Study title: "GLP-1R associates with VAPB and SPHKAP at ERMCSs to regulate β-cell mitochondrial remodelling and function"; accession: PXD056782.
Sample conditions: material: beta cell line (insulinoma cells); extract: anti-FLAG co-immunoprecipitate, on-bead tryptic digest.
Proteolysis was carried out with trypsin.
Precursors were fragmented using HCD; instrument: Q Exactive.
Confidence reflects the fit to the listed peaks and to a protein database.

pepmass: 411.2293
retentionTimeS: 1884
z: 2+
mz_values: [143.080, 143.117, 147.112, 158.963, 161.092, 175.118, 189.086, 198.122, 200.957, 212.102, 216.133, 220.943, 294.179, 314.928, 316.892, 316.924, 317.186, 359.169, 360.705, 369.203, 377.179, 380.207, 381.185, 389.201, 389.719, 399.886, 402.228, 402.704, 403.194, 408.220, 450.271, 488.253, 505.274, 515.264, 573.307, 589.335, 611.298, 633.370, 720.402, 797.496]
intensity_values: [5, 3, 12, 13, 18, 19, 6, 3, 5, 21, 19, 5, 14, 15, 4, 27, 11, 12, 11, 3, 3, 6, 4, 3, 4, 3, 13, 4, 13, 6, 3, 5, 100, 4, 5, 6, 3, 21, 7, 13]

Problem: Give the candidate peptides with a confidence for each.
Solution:
* TSKPNFK | high, 99%

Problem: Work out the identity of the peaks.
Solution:
147.11: y1+
294.18: y2+
408.22: y3+
505.27: y4+
633.37: y5+
720.40: y6+
360.71: y6++
189.09: b2+
317.19: b3+
488.25: y4-NH3+
161.09: a2+
402.23: p-H2O++
198.12: SK-H2O internal
212.10: PN internal
216.13: SK internal
359.17: PNF internal

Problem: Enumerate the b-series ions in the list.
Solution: b2 and b3.

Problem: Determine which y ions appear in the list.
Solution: y1, y2, y3, y4, y5 and y6.

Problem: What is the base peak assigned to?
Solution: You are looking at y4+ at m/z 505.274, which corresponds to the last 4 residues (PNFK), charge 1+.